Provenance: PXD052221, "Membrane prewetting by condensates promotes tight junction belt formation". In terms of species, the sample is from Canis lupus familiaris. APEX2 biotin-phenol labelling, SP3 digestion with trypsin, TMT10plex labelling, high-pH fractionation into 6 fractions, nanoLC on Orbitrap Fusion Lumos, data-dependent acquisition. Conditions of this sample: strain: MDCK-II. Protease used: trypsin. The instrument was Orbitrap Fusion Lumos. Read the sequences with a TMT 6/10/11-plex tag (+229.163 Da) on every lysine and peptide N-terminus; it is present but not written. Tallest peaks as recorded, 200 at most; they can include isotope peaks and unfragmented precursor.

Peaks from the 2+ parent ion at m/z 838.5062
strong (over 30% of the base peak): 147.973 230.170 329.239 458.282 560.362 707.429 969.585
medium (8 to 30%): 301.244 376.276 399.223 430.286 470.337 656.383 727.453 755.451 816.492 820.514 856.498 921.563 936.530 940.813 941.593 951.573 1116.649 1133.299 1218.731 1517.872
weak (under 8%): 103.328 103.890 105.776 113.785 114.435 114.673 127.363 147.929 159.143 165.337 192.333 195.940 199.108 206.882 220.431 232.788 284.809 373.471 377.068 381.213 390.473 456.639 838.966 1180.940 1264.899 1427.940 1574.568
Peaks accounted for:
mz,ion
376.276,y1
560.362,y3
707.429,y4
820.514,y5
921.563,y6
1218.731,y9
329.239,b1
458.282,b2
656.383,b4
755.451,b5
856.498,b6
969.585,b7
1116.649,b8
951.573,b7-H2O
301.244,a1
430.286,a2
727.453,a5
941.593,a7
199.108,int(PT)
399.223,int(PTVT)
230.170,intact tag
Peptide call: VEPTVTIFPSK (0.99)
Mods: only the fixed ones | Mass error: +1.0 ppm | Share of listed intensity explained: 67% | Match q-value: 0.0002 | Observed mass: 1674.998 Da | Order not shown by the fragments: P3-T4, P9-S10